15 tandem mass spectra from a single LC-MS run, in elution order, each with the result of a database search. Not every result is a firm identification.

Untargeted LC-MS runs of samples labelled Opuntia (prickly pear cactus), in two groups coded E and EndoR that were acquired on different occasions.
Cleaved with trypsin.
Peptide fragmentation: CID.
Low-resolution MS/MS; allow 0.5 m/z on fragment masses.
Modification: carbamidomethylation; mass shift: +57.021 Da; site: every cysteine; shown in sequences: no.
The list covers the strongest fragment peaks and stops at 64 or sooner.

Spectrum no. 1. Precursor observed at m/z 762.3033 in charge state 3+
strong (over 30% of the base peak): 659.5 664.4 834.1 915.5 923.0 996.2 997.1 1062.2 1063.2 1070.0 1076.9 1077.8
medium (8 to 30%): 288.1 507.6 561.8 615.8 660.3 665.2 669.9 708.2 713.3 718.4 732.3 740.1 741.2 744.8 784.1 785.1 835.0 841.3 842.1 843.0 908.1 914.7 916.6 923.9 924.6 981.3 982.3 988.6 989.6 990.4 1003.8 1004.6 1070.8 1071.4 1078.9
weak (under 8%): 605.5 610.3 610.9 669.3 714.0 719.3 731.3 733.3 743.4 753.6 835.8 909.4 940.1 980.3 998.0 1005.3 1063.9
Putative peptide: no peptide assigned

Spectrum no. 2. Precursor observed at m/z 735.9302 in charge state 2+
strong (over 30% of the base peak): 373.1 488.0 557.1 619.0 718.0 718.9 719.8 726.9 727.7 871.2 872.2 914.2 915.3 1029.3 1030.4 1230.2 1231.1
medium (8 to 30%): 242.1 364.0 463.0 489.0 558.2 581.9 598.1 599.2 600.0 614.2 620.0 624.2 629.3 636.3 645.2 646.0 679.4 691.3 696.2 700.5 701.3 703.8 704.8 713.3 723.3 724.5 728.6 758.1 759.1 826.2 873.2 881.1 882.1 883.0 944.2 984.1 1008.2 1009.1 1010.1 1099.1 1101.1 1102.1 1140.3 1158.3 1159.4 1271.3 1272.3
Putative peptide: AKLEN(+0.98)GVLTVNLAK [0.98]
Explained peaks: y6 at 645.2, y7 at 758.1, y9 at 914.2, y10 at 1029.3, y11 at 1158.3, y12 at 1271.3, y12^2 at 636.3, b5 at 557.1, b6 at 614.2, b8 at 826.2, b11 at 1140.3, b10-H2O at 1008.2, p-H2O^2 at 726.9, b5 isotope at 558.2, y7 isotope at 759.1, y9 isotope at 915.3, y11 isotope at 1159.4, y12 isotope at 1272.3

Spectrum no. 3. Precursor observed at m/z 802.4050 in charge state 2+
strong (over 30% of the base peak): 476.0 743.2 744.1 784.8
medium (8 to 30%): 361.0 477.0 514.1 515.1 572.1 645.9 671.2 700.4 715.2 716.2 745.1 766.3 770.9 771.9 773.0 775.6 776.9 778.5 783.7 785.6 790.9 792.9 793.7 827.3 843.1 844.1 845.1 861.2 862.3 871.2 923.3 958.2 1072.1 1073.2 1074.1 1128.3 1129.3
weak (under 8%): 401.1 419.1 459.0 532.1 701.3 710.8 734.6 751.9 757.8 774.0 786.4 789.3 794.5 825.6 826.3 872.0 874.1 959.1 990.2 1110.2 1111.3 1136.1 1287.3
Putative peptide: GFLTINSQPAVN(+0.98)GER [0.95]
Explained peaks: y3 at 361.0, y4 at 476.0, y7 at 743.2, y8 at 871.2, y10 at 1072.1, y13^2 at 700.4, b4 at 419.1, b5 at 532.1, b8 at 861.2, b11 at 1128.3, y4-NH3 at 459.0, b5-H2O at 514.1, b7-H2O at 715.2, b8-H2O at 843.1, b8-NH3 at 844.1, b11-H2O at 1110.2, y9 or b9 at 958.2, y4 isotope at 477.0, y7 isotope at 744.1, b8-NH3 isotope at 845.1, b8 isotope at 862.3, y8 isotope at 872.0, y10 isotope at 1073.2

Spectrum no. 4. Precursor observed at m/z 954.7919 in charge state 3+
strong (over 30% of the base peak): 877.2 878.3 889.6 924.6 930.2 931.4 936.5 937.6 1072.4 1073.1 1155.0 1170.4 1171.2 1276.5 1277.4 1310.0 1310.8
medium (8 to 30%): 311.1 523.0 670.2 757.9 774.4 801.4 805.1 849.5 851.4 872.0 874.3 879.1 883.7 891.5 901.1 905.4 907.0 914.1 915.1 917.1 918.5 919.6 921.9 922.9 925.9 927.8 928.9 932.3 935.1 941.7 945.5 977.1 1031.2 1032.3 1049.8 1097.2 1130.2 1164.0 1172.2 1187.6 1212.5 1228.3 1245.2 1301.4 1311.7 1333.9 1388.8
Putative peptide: PVNPDPVPNPSASHSSDYAPYPTLDPK [0.90]
Explained peaks: y6 at 670.2, y17^2 at 918.5, y20^2 at 1072.4, y22^2 at 1170.4, y23^2 at 1228.3, y24^2 at 1276.5, y25^2 at 1333.9, y25^3 at 889.6, b3 at 311.1, b18^2 at 931.4, b21^2 at 1097.2, b25^2 at 1310.0, y8 or b9 at 930.2

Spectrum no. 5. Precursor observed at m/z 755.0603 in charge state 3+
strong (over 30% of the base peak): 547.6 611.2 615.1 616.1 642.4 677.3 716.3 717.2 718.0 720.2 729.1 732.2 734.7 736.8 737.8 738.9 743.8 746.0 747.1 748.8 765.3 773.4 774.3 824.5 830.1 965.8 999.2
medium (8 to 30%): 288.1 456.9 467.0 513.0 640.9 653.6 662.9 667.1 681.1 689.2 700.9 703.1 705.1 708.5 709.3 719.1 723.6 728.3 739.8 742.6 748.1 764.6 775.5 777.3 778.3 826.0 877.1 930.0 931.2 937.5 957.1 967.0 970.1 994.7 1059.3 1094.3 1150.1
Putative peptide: SGQAISLKEDGFVTLTPNQEK via the M+1 peak [0.30]
Explained peaks: y5 at 615.1, y6 at 716.3, b13^2 at 667.1, b16^2 at 824.5, b18^2 at 930.0, b14-H2O^2 at 708.5, p-H2O^3 at 748.8

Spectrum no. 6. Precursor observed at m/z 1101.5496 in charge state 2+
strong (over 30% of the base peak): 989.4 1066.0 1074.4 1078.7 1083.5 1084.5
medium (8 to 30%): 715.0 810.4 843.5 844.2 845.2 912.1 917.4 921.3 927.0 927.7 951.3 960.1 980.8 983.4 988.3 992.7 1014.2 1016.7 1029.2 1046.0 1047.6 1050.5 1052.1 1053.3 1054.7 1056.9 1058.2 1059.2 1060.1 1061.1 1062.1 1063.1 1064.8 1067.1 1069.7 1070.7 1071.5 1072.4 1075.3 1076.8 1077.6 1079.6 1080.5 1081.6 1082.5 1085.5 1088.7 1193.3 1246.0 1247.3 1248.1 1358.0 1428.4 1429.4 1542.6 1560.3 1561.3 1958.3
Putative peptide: SHGPYVCGETVTAVDLSLAPK via the M+1 peak [0.50]; or M(+15.99)RALSLSAAAAAGSLSSFACSR via the M+1 peak [0.05]
The fragments do not clearly separate these candidates.
Explained peaks for the first candidate: y17^2 at 912.1, y19^2 at 989.4

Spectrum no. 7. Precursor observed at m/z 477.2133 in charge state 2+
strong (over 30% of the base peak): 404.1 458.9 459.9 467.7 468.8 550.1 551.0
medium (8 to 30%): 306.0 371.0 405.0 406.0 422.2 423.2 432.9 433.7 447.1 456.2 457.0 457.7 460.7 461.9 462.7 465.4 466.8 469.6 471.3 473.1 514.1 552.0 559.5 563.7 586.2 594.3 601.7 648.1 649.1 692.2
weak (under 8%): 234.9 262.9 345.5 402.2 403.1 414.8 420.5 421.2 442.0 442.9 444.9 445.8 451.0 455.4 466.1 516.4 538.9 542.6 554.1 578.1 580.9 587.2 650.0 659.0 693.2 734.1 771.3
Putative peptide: SFAPFPAGC [0.90]
Explained peaks: y4 at 404.1, y6 at 648.1, b2 at 234.9, b3 at 306.0, b4 at 403.1, b5 at 550.1, y4 isotope at 405.0

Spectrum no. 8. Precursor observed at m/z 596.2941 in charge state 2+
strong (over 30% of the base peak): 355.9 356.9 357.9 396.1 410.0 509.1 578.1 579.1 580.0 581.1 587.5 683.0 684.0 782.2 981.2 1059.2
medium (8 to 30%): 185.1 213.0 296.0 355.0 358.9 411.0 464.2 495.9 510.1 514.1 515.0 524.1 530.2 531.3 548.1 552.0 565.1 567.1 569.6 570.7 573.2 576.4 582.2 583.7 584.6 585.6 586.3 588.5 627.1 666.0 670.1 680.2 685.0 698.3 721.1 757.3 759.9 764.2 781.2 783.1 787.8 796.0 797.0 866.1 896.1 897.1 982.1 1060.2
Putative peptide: GPLQISWNYN [0.70]; or GPIQLSWNYN [0.05]; or GPIQISWNYN [0.05]; or GPLQLSWNYN [0.05]
I/L variants: identical fragment masses.
Explained peaks for the first candidate: y2 at 296.0, y3 at 410.0, y5 at 683.0, y6 at 796.0, b4 at 396.1, b5 at 509.1, b7 at 782.2, b8 at 896.1, b9 at 1059.2, b7-H2O at 764.2, y4-H2O or b6-H2O at 578.1, p-H2O^2 at 587.5, y3 isotope at 411.0, b5 isotope at 510.1, y5 isotope at 684.0, b7 isotope at 783.1, y6 isotope at 797.0, b9 isotope at 1060.2

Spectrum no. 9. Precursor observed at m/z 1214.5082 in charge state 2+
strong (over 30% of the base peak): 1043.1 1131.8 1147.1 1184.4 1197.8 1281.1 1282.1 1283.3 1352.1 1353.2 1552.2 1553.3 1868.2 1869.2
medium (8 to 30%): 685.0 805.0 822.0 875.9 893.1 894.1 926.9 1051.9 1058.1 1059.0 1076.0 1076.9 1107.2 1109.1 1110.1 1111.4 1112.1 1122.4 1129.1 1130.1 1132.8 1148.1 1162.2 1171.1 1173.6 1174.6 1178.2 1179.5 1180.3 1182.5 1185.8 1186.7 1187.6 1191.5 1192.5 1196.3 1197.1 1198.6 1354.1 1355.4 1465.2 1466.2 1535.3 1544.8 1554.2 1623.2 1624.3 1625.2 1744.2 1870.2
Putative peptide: SEDEVGGMASLAGDTDAHPYVCF [0.99]
Explained peaks: y5 at 685.0, y6 at 822.0, y7 at 893.1, y9 at 1109.1, y11 at 1281.1, y12 at 1352.1, y13 at 1465.2, y14 at 1552.2, b8 at 805.0, b9 at 875.9, b11 at 1076.0, b12 at 1147.1, b16 at 1535.3, b22^2 at 1131.8, b11-H2O at 1058.1, b12-H2O at 1129.1, b11-H2O isotope at 1059.0, b11 isotope at 1076.9, y9 isotope at 1110.1, b12 isotope at 1148.1, y11 isotope at 1282.1, y12 isotope at 1353.2, y13 isotope at 1466.2, y14 isotope at 1553.3

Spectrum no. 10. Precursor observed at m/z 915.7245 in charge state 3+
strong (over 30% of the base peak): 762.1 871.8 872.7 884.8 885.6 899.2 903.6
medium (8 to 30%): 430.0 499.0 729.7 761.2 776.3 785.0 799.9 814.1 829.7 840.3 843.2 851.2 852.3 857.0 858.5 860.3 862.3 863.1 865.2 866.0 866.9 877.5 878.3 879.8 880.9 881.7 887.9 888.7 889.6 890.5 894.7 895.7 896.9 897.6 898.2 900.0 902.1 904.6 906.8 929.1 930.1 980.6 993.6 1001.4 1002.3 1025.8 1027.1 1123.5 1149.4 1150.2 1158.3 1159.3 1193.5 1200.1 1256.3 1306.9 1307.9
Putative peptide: AEQTPEELEMEDGDEIDAMLHQTGG [0.90]
Explained peaks: y5 at 499.0, y8 at 814.1, y9 at 929.1, y14^2 at 729.7, b4 at 430.0, b7 at 785.0, b8 at 898.2, b9 at 1027.1, b22^2 at 1256.3, b23^2 at 1306.9, b10 or y21^2 at 1158.3, y9 isotope at 930.1

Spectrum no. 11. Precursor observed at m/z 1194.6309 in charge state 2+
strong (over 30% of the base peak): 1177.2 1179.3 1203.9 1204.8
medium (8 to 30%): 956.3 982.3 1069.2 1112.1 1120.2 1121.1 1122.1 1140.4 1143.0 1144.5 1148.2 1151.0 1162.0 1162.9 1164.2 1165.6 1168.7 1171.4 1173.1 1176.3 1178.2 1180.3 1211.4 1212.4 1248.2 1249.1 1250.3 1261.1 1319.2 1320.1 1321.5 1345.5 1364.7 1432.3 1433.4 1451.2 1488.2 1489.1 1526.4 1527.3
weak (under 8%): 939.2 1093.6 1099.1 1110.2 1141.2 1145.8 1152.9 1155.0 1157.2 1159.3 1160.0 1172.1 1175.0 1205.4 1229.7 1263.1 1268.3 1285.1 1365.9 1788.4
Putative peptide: AIGFIVGANILAAGPFSGGSMNPAR [0.45]
Explained peaks: y11 at 1120.2, y12 at 1177.2, y13 at 1248.2, y14 at 1319.2, y15 at 1432.3, b10 at 956.3, b11 at 1069.2, b12 at 1140.4, b13 at 1211.4, b14 at 1268.3, y12-H2O at 1159.3, b10-NH3 at 939.2, y11 isotope at 1121.1, b12 isotope at 1141.2, y12 isotope at 1178.2, b13 isotope at 1212.4, y13 isotope at 1249.1, y14 isotope at 1320.1, y15 isotope at 1433.4

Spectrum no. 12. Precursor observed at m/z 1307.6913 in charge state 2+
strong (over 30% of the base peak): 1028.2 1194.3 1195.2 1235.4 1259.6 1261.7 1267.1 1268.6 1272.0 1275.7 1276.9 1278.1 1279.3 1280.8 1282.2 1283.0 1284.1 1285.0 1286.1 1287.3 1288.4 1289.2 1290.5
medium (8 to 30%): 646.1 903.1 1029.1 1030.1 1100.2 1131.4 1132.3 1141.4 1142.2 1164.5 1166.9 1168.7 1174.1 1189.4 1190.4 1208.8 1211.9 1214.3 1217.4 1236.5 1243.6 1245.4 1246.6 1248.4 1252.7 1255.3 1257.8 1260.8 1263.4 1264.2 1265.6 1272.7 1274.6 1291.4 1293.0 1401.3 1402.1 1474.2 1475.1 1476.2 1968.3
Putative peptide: LLPTSTSEGDVIIGVLDTGVWPESK via the M+1 peak [0.20]; or SVVVYAAPPAGEEVNTGLTILDRDK [0.10]
The fragments do not clearly separate these candidates.
Explained peaks for the first candidate: y5 at 646.1, y10 at 1131.4, y23^2 at 1194.3

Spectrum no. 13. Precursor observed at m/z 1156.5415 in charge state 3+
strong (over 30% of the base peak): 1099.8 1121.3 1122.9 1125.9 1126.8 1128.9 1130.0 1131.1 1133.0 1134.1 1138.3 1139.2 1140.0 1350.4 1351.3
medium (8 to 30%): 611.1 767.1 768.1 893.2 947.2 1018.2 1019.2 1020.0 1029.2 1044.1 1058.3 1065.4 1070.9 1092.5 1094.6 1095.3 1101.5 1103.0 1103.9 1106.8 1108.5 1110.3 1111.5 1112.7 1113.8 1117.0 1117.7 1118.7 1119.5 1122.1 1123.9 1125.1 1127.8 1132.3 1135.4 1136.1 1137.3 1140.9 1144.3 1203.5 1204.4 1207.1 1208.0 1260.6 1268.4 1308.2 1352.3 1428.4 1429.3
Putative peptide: YTIAMM(+15.99)GYAPEEETTVLELTYNYGVAEYTK via the M+1 peak [0.25]; or YTIAM(+15.99)MGYAPEEETTVLELTYNYGVAEYTK via the M+1 peak [0.25]
These differ only in where the modification sits.
Explained peaks for the first candidate: b8 at 947.2, b23^2 at 1350.4

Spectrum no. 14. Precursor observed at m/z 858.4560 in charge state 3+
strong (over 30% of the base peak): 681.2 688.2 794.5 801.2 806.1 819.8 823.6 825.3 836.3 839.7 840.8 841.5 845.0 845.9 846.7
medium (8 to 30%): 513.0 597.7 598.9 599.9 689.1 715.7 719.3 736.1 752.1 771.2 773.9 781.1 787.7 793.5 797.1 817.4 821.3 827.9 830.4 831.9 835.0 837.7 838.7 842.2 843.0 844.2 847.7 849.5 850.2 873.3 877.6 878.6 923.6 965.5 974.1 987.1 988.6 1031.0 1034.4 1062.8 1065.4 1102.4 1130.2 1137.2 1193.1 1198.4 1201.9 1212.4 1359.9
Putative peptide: LFPADVQIQSIYPLPDIADLESK via the M+1 peak [0.25]
Explained peaks: y12^2 at 681.2, y14^2 at 781.1, y15^2 at 845.0, y17^2 at 965.5, b12^2 at 688.2, b14^2 at 793.5, b15^2 at 842.2

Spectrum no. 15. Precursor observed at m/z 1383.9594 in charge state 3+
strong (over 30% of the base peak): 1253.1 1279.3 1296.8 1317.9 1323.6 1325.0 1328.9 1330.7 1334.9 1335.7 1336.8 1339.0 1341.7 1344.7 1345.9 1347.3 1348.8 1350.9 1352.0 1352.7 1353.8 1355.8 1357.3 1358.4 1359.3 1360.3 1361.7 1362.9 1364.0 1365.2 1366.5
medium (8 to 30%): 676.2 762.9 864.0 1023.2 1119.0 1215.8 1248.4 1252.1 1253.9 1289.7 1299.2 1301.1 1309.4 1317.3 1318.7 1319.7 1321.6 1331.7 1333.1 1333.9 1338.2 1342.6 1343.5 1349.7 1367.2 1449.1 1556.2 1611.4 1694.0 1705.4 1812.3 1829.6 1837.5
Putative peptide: TYDDGAGDVDRDFEALALDLTGEGDTAITEASTSSIADDR via the M+1 peak [0.55]
Explained peaks: y6 at 676.2, y27^2 at 1361.7, b26^2 at 1357.3, b28^2 at 1449.1, b33^2 at 1694.0, b36^2 at 1837.5